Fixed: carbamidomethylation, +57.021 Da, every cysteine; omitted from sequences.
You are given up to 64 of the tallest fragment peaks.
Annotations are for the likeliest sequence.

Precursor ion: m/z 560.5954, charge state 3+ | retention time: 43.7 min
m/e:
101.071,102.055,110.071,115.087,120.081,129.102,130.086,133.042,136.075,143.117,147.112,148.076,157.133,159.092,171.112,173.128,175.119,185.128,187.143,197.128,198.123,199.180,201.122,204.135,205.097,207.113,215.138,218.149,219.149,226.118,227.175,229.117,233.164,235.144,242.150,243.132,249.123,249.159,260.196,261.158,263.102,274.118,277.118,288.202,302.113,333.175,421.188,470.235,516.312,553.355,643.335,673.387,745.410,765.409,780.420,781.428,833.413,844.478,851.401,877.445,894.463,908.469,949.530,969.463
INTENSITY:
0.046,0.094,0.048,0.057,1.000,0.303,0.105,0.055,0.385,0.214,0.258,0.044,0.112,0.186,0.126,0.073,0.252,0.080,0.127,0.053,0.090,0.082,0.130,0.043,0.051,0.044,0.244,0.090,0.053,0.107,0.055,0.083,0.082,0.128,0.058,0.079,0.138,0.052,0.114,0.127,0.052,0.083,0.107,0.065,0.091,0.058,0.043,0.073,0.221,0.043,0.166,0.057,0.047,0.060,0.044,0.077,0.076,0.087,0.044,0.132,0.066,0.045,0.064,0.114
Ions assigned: {"102.055": "imm(E)", "110.071": "imm(H)", "120.081": "imm(F)", "129.102": "y1-H2O", "130.086": "y1-NH3", "136.075": "imm(Y)", "147.112": "y1", "159.092": "imm(W)", "201.122": "y2-NH3", "218.149": "y2", "263.102": "b2", "333.175": "y3", "421.188": "a3", "470.235": "y4", "969.463": "y9"}
Candidate: FN(+0.98)WYVDGVEVHN(+0.98)AK
Confidence: moderate, 80%

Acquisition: Organism: Homo sapiens. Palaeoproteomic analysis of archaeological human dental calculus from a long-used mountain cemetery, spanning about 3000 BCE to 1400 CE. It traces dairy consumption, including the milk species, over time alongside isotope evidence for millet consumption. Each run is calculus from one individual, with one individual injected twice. Experimental condition: material: dental calculus; extract: EDTA demineralization, FASP tryptic digest. Protease used: trypsin. Spectrometer: Q Exactive HF.